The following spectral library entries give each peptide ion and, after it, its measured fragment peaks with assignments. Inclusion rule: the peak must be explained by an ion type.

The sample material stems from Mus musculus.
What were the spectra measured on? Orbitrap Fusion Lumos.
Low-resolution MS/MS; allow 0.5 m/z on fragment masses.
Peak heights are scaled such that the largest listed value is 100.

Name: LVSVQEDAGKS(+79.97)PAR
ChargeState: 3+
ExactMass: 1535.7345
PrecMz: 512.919
      Mass          I annotation
    175.14         27         y1
    185.15        100         a2
    213.08         28         b2
    343.17         68         y3
    412.15         33   y4-H3PO4
    441.12         84       y8++
    560.93         25  y10-H2O++
    662.81         21      y12++
    668.33         25   y7-H3PO4
    783.30         19   y8-H3PO4
    912.37         28   y9-H3PO4
Assignment confidence: near certain, 99%

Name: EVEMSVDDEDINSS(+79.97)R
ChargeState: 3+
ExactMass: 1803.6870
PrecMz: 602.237
      Mass          I annotation
    175.05         31         y1
    201.16        100         a2
    211.15         35     b2-H2O
    229.11         24         b2
    244.15         29   y2-H3PO4
    340.19         35     b3-H2O
    342.25         25         y2
    358.04         26         b3
    445.14         94   y4-H3PO4
    543.10         39         y4
    558.27         68 y5-H3PO4 or b5-H2O
    673.27         37   y6-H3PO4
Assignment confidence: very likely, 90%
Could also be: EVEMSVDDEDINS(+79.97)SR (long shot, 10%)

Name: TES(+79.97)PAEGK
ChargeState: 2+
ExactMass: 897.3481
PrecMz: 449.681
      Mass          I annotation
    129.11         79     y1-H2O
    147.14         64         y1
    203.07        100         a2
    231.09         37         b2
    333.20         46         y3
    404.21         38         y4
    501.26         60         y5
    570.26         52   y6-H3PO4
Assignment confidence: very likely, 95%

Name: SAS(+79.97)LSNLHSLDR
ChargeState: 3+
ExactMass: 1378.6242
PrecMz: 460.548
      Mass          I annotation
    131.10         79         a2
    159.05         31         b2
    175.12         71         y1
    228.09         20   b3-H3PO4
    403.17         52         y3
    471.36         32       y8++
    490.28        100         y4
    491.24         23     y4 13C
    562.39         46 y10-H3PO4++
    627.28         95         y5
    628.39         39     y5 13C
Assignment confidence: very likely, 85%
Could also be: SASLS(+79.97)NLHSLDR (long shot, 5%)

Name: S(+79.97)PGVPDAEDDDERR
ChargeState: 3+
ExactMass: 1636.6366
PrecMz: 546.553
      Mass          I annotation
    167.05          5   b2-H3PO4
    175.04         11         y1
    224.16         66   b3-H3PO4
    230.81          8       y3++
    265.14          6         b2
    288.26          7       y4++
    323.13          6   b4-H3PO4
    331.10          8         y2
    345.84         10       y5++
    406.77         14     y10+++
    503.45         56       y8++
    514.12          8 precursor-H3PO4+++
    560.78         15       y9++
    609.49        100      y10++
    658.91         27      y11++
    687.47         10      y12++
Assignment confidence: near certain, 99%